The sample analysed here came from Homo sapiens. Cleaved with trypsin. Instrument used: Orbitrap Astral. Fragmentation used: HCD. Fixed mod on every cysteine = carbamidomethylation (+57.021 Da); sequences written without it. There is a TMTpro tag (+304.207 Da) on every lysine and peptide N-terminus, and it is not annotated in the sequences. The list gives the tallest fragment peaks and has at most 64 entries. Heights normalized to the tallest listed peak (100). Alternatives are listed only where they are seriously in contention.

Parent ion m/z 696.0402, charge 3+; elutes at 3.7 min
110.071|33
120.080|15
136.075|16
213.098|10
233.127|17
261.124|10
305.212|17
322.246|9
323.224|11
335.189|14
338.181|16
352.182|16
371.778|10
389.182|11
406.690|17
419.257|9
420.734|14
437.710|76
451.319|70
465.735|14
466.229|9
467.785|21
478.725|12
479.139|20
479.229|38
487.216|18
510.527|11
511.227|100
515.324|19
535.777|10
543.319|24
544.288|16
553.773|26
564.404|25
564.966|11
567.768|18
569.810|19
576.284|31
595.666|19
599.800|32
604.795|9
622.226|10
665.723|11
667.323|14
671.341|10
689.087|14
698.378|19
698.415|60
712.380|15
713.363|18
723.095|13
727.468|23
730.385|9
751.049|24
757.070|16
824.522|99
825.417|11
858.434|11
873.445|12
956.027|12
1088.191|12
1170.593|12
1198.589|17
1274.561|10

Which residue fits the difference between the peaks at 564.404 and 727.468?
Taking the difference yields 163.064, in agreement with tyrosine (Y), residue mass 163.063.

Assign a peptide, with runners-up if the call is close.
THCGNM(ox)LQPYLK
ID confidence: 99%
Other contenders: nothing close

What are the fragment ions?
110.07: Imm-H
136.08: Imm-Y
305.21: whole tag
352.18: b3^2
389.18: internal M(ox)LQ
437.71: b5^2
451.32: y1
479.14: internal CGNM(ox)
511.23: b6^2
515.32: a2
543.32: b2
564.40: y2
567.77: b7^2
727.47: y3
824.52: y4
1198.59: b8-64

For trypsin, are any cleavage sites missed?
Zero.

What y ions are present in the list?
y1, y2, y3 and y4.